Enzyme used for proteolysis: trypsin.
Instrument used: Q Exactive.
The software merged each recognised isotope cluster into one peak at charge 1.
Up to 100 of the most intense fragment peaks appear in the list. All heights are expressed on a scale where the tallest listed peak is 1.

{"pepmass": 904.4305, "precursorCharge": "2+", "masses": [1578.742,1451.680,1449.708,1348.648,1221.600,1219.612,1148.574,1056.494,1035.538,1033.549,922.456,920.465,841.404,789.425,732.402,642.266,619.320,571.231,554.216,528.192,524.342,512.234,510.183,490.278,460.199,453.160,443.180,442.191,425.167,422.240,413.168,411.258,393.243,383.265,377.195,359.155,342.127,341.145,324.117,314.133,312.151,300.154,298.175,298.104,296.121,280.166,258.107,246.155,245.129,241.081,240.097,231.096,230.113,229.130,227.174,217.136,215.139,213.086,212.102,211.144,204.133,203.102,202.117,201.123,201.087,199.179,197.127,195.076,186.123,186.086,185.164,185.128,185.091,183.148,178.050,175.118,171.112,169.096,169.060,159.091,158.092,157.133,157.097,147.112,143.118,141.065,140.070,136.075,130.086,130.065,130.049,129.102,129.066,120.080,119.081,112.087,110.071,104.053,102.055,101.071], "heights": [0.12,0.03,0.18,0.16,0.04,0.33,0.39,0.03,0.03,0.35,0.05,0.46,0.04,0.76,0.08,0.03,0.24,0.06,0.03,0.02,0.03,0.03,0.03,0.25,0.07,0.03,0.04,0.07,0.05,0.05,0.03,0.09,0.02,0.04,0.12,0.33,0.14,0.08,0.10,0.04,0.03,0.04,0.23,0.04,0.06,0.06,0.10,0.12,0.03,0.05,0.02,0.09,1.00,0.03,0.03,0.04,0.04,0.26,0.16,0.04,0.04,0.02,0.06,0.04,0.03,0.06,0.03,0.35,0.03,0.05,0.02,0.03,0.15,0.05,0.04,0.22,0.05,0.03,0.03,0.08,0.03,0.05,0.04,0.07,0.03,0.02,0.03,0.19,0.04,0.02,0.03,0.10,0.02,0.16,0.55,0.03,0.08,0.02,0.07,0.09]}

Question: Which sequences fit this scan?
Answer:
* TQETEADLMGLELMAR: 99%

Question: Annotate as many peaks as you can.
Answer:
| m/z | ion |
|---|---|
| 101.071 | imm. Q |
| 102.055 | imm. E |
| 104.053 | imm. M |
| 112.087 | imm. R-NH3 |
| 143.118 | int(GL-CO) |
| 158.092 | y1-NH3 |
| 171.112 | int(GL) |
| 175.118 | y1 |
| 201.087 | int(EA) |
| 202.117 | a2 |
| 203.102 | int(ET-CO) |
| 212.102 | b2-H2O |
| 213.086 | b2-NH3 |
| 217.136 | int(LM-CO) |
| 229.130 | y2-NH3 |
| 230.113 | b2 |
| 231.096 | int(ET) |
| 240.097 | int(QE-H2O) |
| 245.129 | int(LM) |
| 246.155 | y2 |
| 258.107 | int(QE) |
| 300.154 | int(ADL) |
| 341.145 | b3-H2O |
| 342.127 | b3-NH3 |
| 359.155 | b3 |
| 377.195 | y3 |
| 442.191 | b4-H2O |
| 443.180 | b4-NH3 |
| 460.199 | b4 |
| 490.278 | y4 |
| 571.231 | b5-H2O |
| 619.320 | y5 |
| 642.266 | b6-H2O |
| 732.402 | y6 |
| 789.425 | y7 |
| 920.465 | y8 |
| 1033.549 | y9 |
| 1148.574 | y10 |
| 1219.612 | y11 |
| 1348.648 | y12 |
| 1449.708 | y13 |
| 1578.742 | y14 |

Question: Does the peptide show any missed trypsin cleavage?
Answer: There are none.

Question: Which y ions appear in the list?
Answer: y1, y2, y3, y4, y5, y6, y7, y8, y9, y10, y11, y12, y13 and y14.